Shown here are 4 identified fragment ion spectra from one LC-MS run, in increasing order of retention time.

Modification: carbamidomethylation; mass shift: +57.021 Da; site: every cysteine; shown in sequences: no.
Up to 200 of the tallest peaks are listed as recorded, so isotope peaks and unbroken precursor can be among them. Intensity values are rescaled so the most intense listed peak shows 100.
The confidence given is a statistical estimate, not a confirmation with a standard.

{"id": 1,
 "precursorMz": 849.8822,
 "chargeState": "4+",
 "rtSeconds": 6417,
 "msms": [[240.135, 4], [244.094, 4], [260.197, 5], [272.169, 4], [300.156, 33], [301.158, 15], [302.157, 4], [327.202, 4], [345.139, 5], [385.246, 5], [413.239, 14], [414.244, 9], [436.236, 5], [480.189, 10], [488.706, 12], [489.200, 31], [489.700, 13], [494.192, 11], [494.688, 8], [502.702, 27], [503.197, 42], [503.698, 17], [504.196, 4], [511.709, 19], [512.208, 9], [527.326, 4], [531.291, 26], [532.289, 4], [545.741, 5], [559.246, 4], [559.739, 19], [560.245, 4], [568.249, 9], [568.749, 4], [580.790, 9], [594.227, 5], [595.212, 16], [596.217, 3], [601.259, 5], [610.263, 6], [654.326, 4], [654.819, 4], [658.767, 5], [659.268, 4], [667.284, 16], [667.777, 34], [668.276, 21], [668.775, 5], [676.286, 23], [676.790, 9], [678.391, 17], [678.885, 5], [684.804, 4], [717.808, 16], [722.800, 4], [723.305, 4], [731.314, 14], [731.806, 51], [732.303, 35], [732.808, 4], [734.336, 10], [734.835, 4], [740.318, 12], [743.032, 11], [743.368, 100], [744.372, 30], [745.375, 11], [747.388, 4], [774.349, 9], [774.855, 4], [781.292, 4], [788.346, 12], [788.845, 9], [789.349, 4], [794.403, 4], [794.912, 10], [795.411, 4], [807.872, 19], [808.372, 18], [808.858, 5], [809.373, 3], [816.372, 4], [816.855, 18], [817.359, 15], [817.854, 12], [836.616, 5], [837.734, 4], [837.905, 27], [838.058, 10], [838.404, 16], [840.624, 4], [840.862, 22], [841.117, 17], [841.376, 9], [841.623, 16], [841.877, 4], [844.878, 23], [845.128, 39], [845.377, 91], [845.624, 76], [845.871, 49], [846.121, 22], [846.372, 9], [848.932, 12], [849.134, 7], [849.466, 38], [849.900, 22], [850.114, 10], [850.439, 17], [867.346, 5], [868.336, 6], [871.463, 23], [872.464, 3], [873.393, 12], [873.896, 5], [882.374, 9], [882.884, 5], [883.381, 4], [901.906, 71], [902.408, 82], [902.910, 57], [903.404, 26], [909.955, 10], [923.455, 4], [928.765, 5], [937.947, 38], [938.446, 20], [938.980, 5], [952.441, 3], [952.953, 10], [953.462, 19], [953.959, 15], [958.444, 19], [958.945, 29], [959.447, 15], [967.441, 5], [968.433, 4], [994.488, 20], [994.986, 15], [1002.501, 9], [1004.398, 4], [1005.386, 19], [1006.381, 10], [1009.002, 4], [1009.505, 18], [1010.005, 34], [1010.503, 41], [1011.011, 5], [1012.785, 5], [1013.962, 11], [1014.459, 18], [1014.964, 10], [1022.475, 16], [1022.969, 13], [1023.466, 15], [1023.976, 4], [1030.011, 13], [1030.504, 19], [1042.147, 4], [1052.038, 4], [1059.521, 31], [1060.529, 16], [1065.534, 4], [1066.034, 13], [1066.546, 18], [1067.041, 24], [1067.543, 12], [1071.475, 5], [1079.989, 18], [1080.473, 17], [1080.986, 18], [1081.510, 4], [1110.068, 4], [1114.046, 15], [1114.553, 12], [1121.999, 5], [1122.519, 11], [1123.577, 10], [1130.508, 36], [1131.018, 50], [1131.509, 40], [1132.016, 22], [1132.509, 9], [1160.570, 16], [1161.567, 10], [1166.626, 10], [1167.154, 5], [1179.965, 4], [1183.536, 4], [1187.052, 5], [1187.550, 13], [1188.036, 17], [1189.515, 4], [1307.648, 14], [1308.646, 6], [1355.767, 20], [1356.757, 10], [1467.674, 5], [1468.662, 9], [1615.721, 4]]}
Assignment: QGSSHDWSHITDQIGMFCFTGMKPDQVER isolated at M+2
Assignment confidence: 99%
Bond coverage: 16 of 28; Protein match: Aspartate aminotransferase (NEMVEDRAFT_v1g86861, A7RMR5); Location: 340-368; Protein's organism: Nematostella vectensis; Residues the ladder does not order: Q1-H9, P24-D25, Q26-R29
Fragment annotation: y4 = 531.291, y6 = 743.368, y7 = 871.463, y7^2 = 436.236, y8 = 1002.501, y9 = 1059.521, y10 = 1160.570, y10^2 = 580.790, y11 = 1307.648, y11^2 = 654.326, y12 = 1467.674, y12^2 = 734.336, y13^2 = 807.872, y14^2 = 873.393, y15^2 = 901.906, y16^2 = 958.444, y17^2 = 1022.475, y18^2 = 1079.989, y19^2 = 1130.508, y20^2 = 1187.052, b9^2 = 511.709, b10^2 = 568.249, b12^2 = 676.286, b13^2 = 740.318, y17-NH3^2 = 1013.962, y18-NH3^2 = 1071.475, y19-NH3^2 = 1121.999, b5-NH3 = 480.189, b6-H2O = 594.227, b6-NH3 = 595.212, b7-NH3 = 781.292, b8-H2O = 867.346, b9-H2O = 1004.398, b9-NH3 = 1005.386, b9-H2O^2 = 502.702, b9-NH3^2 = 503.197, b10-H2O^2 = 559.246, b10-NH3^2 = 559.739, b11-NH3^2 = 610.263, b12-H2O^2 = 667.284, b12-NH3^2 = 667.777, b13-H2O^2 = 731.314, b13-NH3^2 = 731.806, b14-NH3^2 = 788.346, b15-H2O^2 = 816.372, b15-NH3^2 = 816.855, b16-NH3^2 = 882.374, prec-H2O^4 = 844.878, prec-NH3^4 = 845.128, int. DQ = 244.094, int. TDQ = 345.139, b9-NH3^2 M+1 = 503.698, b9-NH3^2 M+2 = 504.196, b9^2 M+1 = 512.208, b10-NH3^2 M+1 = 560.245, b10^2 M+1 = 568.749, b6-NH3 M+1 = 596.217, b12-NH3^2 M+1 = 668.276, b12-NH3^2 M+2 = 668.775, b12^2 M+1 = 676.790, b13-NH3^2 M+1 = 732.303, b13-NH3^2 M+2 = 732.808, y12^2 M+1 = 734.835, y6 M+1 = 744.372, y6 M+2 = 745.375, b14-NH3^2 M+1 = 788.845, b14-NH3^2 M+2 = 789.349, y13^2 M+1 = 808.372, b15-NH3^2 M+1 = 817.359, b15-NH3^2 M+2 = 817.854, prec-NH3^4 M+1 = 845.377, prec-NH3^4 M+2 = 845.624, prec-NH3^4 M+3 = 845.871, y7 M+1 = 872.464, y14^2 M+1 = 873.896, y15^2 M+1 = 902.408, y15^2 M+2 = 902.910, y15^2 M+3 = 903.404, y16^2 M+1 = 958.945, y16^2 M+2 = 959.447, b9-NH3 M+1 = 1006.381, y17-NH3^2 M+1 = 1014.459, y17-NH3^2 M+2 = 1014.964, y17^2 M+1 = 1022.969, y17^2 M+2 = 1023.466, y17^2 M+3 = 1023.976, y9 M+1 = 1060.529, y19^2 M+1 = 1131.018, y10 M+1 = 1161.567, y20^2 M+1 = 1187.550, y11 M+1 = 1308.646

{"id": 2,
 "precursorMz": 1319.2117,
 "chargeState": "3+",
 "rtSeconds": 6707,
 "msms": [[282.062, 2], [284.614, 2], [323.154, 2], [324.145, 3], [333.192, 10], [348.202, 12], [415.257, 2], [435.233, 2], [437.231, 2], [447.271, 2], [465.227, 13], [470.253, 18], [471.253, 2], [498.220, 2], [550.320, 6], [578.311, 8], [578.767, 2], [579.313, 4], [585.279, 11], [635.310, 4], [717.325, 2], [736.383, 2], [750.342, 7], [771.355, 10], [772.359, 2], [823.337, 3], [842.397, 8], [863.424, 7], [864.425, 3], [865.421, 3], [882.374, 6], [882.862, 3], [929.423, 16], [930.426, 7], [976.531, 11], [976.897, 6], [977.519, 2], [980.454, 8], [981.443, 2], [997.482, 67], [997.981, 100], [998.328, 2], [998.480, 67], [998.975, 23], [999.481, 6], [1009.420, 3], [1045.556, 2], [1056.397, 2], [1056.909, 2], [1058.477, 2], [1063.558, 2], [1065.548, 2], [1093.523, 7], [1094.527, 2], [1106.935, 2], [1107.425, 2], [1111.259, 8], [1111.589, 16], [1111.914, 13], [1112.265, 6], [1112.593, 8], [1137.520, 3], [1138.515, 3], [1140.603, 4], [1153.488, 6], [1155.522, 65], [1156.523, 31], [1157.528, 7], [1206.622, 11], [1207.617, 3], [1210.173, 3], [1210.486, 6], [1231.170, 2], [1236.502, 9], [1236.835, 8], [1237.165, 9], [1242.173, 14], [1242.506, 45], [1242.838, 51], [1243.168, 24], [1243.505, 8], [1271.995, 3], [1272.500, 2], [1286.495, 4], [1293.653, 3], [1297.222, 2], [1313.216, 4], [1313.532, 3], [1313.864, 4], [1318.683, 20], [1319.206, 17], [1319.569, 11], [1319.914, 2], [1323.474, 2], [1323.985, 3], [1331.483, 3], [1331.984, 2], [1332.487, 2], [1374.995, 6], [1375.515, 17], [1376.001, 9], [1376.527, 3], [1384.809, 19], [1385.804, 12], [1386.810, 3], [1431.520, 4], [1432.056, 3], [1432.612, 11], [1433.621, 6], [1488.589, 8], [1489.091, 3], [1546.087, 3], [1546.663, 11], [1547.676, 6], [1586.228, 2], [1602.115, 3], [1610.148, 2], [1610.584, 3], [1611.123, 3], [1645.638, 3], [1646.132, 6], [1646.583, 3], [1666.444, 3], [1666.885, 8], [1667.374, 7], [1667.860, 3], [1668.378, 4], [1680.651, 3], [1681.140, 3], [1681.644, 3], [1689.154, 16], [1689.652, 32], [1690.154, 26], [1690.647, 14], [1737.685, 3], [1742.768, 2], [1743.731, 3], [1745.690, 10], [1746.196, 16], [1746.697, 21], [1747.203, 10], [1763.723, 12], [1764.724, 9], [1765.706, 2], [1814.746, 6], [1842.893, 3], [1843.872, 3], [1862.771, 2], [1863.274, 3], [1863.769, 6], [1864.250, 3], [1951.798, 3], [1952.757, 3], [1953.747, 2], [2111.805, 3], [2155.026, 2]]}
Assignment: VMPHISAEDLLSCCETCGMGCNGGYPESAWDHWK isolated at M+1
Assignment confidence: 99%
Bond coverage: 23 of 33; Protein match: Peptidase C1A papain C-terminal domain-containing protein (NEMVEDRAFT_v1g191860, A7SNX0); Location: 53-86; Protein's organism: Nematostella vectensis; Residues the ladder does not order: V1-M2, P3-H4, E8-D9, C13-E15, G18-M19, G20-C21, G23-Y25, W33-K34
Fragment annotation: y2 = 333.192, y3 = 470.253, y4 = 585.279, y5 = 771.355, y6 = 842.397, y7 = 929.423, y8 = 1058.477, y9 = 1155.522, y12 = 1432.612, y13 = 1546.663, y15 = 1763.723, y15^2 = 882.374, y17 = 1951.798, y18 = 2111.805, y18^2 = 1056.397, y19^2 = 1106.935, y22^2 = 1331.483, y23^2 = 1374.995, y24^2 = 1431.520, y27^2 = 1610.148, y28^2 = 1645.638, y29^2 = 1689.154, y30^2 = 1745.690, y32^2 = 1862.771, y32^3 = 1242.173, b4 = 465.227, b5 = 578.311, b7 = 736.383, b9 = 980.454, b10 = 1093.523, b11 = 1206.622, b12 = 1293.653, b15 = 1742.768, y9-H2O = 1137.520, y29-NH3^2 = 1680.651, a4 = 437.231, a5 = 550.320, prec-NH3^3 = 1313.216, int. PHI = 348.202, int. PHIS = 435.233, int. PHISAE = 635.310, y3 M+1 = 471.253, b5 M+1 = 579.313, y5 M+1 = 772.359, y7 M+1 = 930.426, b10 M+1 = 1094.527, y9-H2O M+1 = 1138.515, y9 M+1 = 1156.523, y9 M+2 = 1157.528, b11 M+1 = 1207.617, y32^3 M+1 = 1242.506, y32^3 M+2 = 1242.838, y32^3 M+3 = 1243.168, y22^2 M+1 = 1331.984, y22^2 M+2 = 1332.487, y12 M+1 = 1433.621, y13 M+1 = 1547.676, y28^2 M+1 = 1646.132, y29-NH3^2 M+1 = 1681.140, y29-NH3^2 M+2 = 1681.644, y29^2 M+1 = 1689.652, y29^2 M+2 = 1690.154, y29^2 M+3 = 1690.647, y30^2 M+1 = 1746.196, y30^2 M+2 = 1746.697, y30^2 M+3 = 1747.203, y15 M+1 = 1764.724, y32^2 M+1 = 1863.274, y32^2 M+2 = 1863.769

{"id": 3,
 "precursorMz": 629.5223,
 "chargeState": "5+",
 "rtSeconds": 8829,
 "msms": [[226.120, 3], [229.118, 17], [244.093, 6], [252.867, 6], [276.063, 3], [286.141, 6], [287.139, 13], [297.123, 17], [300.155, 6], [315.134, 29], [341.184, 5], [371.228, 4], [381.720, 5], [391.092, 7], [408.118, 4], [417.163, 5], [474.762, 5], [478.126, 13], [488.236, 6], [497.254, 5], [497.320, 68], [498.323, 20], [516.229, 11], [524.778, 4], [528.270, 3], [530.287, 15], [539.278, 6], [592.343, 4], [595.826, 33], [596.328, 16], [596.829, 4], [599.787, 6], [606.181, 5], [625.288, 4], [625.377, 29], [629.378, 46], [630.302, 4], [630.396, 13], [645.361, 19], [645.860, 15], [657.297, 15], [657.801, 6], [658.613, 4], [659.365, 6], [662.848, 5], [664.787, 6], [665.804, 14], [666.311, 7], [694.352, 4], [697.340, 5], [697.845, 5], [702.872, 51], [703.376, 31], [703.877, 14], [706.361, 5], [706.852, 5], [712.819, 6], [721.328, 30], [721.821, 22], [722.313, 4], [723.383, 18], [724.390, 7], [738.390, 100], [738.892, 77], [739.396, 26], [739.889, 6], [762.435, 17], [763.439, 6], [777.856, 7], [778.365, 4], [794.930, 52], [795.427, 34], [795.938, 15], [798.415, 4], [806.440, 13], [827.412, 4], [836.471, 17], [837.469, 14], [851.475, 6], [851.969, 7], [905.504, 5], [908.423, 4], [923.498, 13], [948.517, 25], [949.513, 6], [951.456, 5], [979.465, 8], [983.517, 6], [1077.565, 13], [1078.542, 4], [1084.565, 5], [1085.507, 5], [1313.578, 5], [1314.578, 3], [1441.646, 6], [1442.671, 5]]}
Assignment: IDILHMLSCDDQLLADVLEWHQPPKR isolated at M+1
Assignment confidence: 99%
Bond coverage: 18 of 25; Protein match: NACHT domain-containing protein (NEMVEDRAFT_v1g94204, A7RUS0); Location: 572-597; Protein's organism: Nematostella vectensis; Residues the ladder does not order: I1-D2, I3-H5, C9-D10, P23-R26
Fragment annotation: y4 = 497.320, y5 = 625.377, y6 = 762.435, y6^2 = 381.720, y7 = 948.517, y7^2 = 474.762, y8 = 1077.565, y8^2 = 539.278, y9^2 = 595.826, y10^2 = 645.361, y11^2 = 702.872, y12^2 = 738.390, y13^2 = 794.930, y13^3 = 530.287, y14^2 = 851.475, b2 = 229.118, b5 = 592.343, b6 = 723.383, b7 = 836.471, b8 = 923.498, b10^2 = 599.787, b11 = 1313.578, b11^2 = 657.297, b12 = 1441.646, b12^2 = 721.328, b13^2 = 777.856, y11-NH3^2 = 694.352, b8-H2O = 905.504, b12-NH3^2 = 712.819, int. QP = 226.120, int. DQ = 244.093, int. CD = 276.063, int. ADV = 286.141, int. LAD = 300.155, int. CDD = 391.092, int. SCDD = 478.126, y4 M+1 = 498.323, y9^2 M+1 = 596.328, y9^2 M+2 = 596.829, y10^2 M+1 = 645.860, b11^2 M+1 = 657.801, y11^2 M+1 = 703.376, y11^2 M+2 = 703.877, b6 M+1 = 724.390, y12^2 M+1 = 738.892, y12^2 M+2 = 739.396, y6 M+1 = 763.439, y13^2 M+1 = 795.427, b7 M+1 = 837.469, y14^2 M+1 = 851.969, y7 M+1 = 949.513, b11 M+1 = 1314.578

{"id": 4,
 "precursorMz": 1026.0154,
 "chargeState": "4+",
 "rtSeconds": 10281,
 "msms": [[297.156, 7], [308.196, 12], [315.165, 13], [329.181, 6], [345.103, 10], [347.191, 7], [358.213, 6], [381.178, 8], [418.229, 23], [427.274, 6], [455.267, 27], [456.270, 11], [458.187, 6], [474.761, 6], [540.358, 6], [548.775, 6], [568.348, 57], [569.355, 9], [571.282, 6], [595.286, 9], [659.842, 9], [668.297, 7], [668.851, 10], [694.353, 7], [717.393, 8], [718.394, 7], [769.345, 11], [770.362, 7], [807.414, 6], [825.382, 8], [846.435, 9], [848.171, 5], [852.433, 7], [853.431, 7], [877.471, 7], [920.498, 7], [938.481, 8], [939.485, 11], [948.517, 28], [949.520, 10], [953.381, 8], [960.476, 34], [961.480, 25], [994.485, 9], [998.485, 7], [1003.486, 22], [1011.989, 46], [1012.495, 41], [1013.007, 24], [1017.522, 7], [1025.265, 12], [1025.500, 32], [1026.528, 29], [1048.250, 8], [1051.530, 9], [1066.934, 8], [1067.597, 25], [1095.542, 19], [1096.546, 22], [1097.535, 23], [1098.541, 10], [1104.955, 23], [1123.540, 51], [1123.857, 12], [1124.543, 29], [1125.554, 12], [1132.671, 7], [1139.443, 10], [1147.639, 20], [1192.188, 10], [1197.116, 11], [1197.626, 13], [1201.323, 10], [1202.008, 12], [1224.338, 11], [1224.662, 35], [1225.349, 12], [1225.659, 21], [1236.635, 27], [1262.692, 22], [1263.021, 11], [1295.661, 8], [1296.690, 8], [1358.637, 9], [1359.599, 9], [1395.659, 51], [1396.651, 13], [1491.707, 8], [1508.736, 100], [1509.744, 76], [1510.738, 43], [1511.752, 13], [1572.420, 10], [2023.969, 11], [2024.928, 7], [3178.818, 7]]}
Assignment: DDNLLMLVHSQELPPIFIPPDAFGTTLYNEWLAEAK isolated at M+3
Assignment confidence: 90%
Bond coverage: 13 of 35; Protein match: UspA domain-containing protein (NEMVEDRAFT_v1g237843, A7RFF6); Location: 40-75; Protein's organism: Nematostella vectensis; Residues the ladder does not order: D1-N3, L5-H9, S10-E12, P14-I18, P19-T26, W31-L32, E34-K36
Fragment annotation: y3 = 347.191, y4 = 418.229, y6 = 717.393, y7 = 846.435, y8 = 960.476, y9 = 1123.540, y10 = 1236.635, y18^2 = 1011.989, y23^2 = 1295.661, b3 = 345.103, b4 = 458.187, b9 = 1051.530, b12 = 1395.659, b13 = 1508.736, y3-H2O = 329.181, y18-NH3^2 = 1003.486, b13-NH3 = 1491.707, prec^4 = 1025.265, int. LPP = 308.196, int. LLM = 358.213, int. PPDA = 381.178, int. PPIF = 455.267, int. PPIFI = 568.348, int. PPIF M+1 = 456.270, int. PPIFI M+1 = 569.355, y6 M+1 = 718.394, y8 M+1 = 961.480, y18^2 M+1 = 1012.495, y9 M+1 = 1124.543, y9 M+2 = 1125.554, b12 M+1 = 1396.651, b13 M+1 = 1509.744, b13 M+2 = 1510.738, b13 M+3 = 1511.752

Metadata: Derived from Nematostella vectensis. Proteolytic enzyme: trypsin. How were the spectra acquired? On Q Exactive, using HCD.